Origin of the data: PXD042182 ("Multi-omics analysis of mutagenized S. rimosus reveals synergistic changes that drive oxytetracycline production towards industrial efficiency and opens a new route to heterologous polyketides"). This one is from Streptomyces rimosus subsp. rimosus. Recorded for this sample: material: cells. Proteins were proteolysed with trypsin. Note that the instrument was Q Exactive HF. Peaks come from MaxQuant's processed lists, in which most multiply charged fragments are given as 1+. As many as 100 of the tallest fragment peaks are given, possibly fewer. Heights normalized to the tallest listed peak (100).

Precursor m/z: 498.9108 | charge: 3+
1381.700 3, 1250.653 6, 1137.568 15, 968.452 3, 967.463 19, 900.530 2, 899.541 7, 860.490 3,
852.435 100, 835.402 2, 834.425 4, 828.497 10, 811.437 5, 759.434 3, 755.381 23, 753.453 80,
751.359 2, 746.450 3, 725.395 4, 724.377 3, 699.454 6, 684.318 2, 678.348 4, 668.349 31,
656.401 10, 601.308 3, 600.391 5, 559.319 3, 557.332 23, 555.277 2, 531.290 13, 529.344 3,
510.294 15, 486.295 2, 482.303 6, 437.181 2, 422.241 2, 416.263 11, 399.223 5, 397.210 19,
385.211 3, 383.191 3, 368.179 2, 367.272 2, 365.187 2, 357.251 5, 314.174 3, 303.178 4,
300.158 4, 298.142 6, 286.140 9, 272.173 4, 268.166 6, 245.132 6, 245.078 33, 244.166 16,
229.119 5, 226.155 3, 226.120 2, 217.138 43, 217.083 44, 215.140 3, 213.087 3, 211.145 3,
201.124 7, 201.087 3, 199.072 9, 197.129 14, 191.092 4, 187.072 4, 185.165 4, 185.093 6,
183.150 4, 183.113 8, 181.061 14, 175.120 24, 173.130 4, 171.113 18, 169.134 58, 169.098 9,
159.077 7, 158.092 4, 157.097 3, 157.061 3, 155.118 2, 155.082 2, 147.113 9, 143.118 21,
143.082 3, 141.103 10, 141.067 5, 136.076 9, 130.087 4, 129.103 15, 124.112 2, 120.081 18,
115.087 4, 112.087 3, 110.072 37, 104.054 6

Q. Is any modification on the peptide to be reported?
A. No modifications to list.

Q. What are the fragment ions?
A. 175.12 is y1; 303.18 is y2; 416.26 is y3; 531.29 is y4; 668.35 is y5; 755.38 is y6; 852.44 is y7; 967.46 is y8; 1137.57 is y10; 1250.65 is y11; 245.08 is b2; 158.09 is y1-NH3; 834.43 is y7-H2O; 835.40 is y7-NH3; 217.08 is a2; 286.14 is GLD internal; 300.16 is ELG internal; 383.19 is GLDP internal; 399.22 is LGLD internal; 437.18 is DPSH internal; 110.07 is immonium H; 112.09 is immonium R-NH3

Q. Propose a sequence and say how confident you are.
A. DELGLDPSHDLQR [high]

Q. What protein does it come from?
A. OtcR (otcR, A0A0C5CMX1), residues 229 to 241.